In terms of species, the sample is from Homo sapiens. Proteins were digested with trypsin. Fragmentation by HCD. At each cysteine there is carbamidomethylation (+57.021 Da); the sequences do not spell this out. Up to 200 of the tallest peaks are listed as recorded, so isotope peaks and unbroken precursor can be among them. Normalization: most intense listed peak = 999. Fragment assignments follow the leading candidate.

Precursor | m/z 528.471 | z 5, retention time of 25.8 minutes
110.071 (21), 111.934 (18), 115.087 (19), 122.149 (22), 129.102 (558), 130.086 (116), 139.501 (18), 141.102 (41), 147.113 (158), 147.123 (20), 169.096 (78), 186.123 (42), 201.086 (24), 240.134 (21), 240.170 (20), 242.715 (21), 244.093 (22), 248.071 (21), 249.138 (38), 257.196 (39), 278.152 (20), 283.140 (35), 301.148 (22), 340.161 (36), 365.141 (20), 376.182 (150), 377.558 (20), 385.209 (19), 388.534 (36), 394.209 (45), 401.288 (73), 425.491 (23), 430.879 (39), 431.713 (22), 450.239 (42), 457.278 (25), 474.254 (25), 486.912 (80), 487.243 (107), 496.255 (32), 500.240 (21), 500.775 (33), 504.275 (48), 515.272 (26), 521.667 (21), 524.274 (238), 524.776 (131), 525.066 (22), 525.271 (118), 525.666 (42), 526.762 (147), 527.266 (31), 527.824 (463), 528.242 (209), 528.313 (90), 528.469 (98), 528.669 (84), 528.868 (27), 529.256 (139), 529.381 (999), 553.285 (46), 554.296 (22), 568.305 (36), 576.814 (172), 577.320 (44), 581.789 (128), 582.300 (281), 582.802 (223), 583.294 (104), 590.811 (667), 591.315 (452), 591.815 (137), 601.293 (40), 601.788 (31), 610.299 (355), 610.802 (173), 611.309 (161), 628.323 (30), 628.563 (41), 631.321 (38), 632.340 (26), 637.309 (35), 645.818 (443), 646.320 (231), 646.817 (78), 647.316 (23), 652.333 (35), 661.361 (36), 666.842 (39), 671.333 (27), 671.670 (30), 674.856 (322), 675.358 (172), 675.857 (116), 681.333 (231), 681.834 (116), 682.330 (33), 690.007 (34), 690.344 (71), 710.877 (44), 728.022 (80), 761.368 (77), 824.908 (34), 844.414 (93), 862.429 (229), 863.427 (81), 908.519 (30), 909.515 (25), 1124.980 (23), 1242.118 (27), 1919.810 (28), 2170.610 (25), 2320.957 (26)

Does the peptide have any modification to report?
No modifications to list.

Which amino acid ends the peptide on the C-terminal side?
K, lysine.

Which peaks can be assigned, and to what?
y1+ = 147.113, y4+ = 376.182, y5+ = 504.275, y6+ = 632.340, y7+ = 761.368, y8+ = 862.429, y8++ = 431.713, y10++ = 524.274, y11++ = 581.789, y12++ = 610.299, y13++ = 645.818, y13+++ = 430.879, y14++ = 681.333, y15+++ = 486.912, y23+++ = 690.007, y25+++ = 728.022, b2+ = 257.196, b2++ = 129.102, b4+ = 457.278, b14++ = 590.811, b14+++ = 394.209, b16++ = 674.856, b16+++ = 450.239, b20++ = 824.908, y1-NH3+ = 130.086, y3-H2O+ = 301.148, y5-NH3+ = 487.243, y8-H2O+ = 844.414, y10-H2O++ = 515.272, y12-H2O++ = 601.293, y13-NH3++ = 637.309, b2-NH3+ = 240.170, b5-NH3++ = 249.138, b6-NH3+ = 554.296, b14-NH3++ = 582.300, precursor-NH3^5 = 525.066, precursor^5 = 528.469, int(AP-CO) = 141.102, int(AP) = 169.096, int(GK) = 186.123, int(AE) = 201.086, int(APA) = 240.134, int(EGG) = 244.093, y10++ iso1 = 524.776, precursor^5 iso1 = 528.669, precursor^5 iso2 = 528.868, b14-NH3++ iso1 = 582.802, b14++ iso1 = 591.315, b14++ iso2 = 591.815, y12++ iso1 = 610.802, y12++ iso2 = 611.309, y13++ iso1 = 646.320, y13++ iso2 = 646.817, y13++ iso3 = 647.316, b16++ iso1 = 675.358, b16++ iso2 = 675.857, y14++ iso1 = 681.834, y14++ iso2 = 682.330, y23+++ iso1 = 690.344, y8+ iso1 = 863.427

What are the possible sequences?
KKAEGGGGGGRPGAPAAGDGKTEQKGGDK - near certain, 99%